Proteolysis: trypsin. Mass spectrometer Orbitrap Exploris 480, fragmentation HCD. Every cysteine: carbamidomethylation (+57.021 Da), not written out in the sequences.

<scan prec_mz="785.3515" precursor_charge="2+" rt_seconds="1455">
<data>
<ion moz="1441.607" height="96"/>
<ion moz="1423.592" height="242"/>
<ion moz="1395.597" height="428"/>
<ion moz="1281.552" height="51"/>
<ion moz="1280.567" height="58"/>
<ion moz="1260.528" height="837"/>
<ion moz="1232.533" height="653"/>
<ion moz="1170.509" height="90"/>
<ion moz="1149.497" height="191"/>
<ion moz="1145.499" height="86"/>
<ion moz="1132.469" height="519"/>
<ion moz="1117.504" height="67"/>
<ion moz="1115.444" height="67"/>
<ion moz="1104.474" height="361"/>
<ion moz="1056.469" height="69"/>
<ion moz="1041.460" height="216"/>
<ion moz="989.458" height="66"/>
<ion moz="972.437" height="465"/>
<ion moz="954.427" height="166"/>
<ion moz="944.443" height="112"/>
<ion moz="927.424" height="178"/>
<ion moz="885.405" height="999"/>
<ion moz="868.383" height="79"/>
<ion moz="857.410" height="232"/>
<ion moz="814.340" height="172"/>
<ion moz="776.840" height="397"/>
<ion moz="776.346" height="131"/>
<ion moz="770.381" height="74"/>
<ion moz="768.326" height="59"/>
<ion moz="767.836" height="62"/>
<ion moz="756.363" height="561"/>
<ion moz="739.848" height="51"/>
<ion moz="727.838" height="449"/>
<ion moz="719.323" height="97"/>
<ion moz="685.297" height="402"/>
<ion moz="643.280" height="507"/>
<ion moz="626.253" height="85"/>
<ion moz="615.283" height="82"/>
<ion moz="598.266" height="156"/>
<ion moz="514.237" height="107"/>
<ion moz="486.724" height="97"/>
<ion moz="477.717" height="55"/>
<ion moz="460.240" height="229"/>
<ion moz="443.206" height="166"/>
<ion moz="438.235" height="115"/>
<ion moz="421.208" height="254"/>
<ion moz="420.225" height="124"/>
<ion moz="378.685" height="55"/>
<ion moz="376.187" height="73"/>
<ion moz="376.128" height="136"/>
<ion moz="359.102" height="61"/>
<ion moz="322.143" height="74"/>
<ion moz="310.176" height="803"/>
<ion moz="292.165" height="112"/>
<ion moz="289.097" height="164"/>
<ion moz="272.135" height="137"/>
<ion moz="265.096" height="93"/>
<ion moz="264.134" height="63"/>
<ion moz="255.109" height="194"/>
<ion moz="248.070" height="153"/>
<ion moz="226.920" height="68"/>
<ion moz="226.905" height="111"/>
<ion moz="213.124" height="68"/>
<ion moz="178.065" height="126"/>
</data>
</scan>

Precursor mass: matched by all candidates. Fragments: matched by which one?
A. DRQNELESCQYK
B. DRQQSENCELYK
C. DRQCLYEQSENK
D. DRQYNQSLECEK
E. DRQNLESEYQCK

Option: A; peptide: DRQNELESCQYK.

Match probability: 0.99
Peaks accounted for: 885.405 b_7, 1260.528 b_10, 310.176 y_2, 1232.533 a_10, 756.363 b_6, 1132.469 b_9, 643.280 b_5, 972.437 b_8, 727.838 y_11++, 1395.597 a_11, 685.297 y_5, 776.840 p-NH3++, 1104.474 a_9, 421.208 y_3-NH3, 1423.592 b_11, 857.410 a_7, 255.109 b_2-NH3, 927.424 y_7, 814.340 y_6, 443.206 b_7++, 954.427 b_8-H2O, 289.097 int. CQ, 598.266 y_4, 248.070 int. SC, 272.135 b_2, 376.128 int. SCQ, 776.346 p-H2O++, 420.225 y_3-H2O, 438.235 y_3, 944.443 a_8, 292.165 y_2-H2O, 514.237 b_4, 486.724 b_8++, 719.323 y_11-NH3++, 1170.509 y_9, 626.253 b_5-NH3, 615.283 a_5, 868.383 b_7-NH3, 1056.469 y_8, 1115.444 b_9-NH3, 1280.567 y_10-H2O, 378.685 b_6++, 477.717 b_8-H2O++, 1281.552 y_10-NH3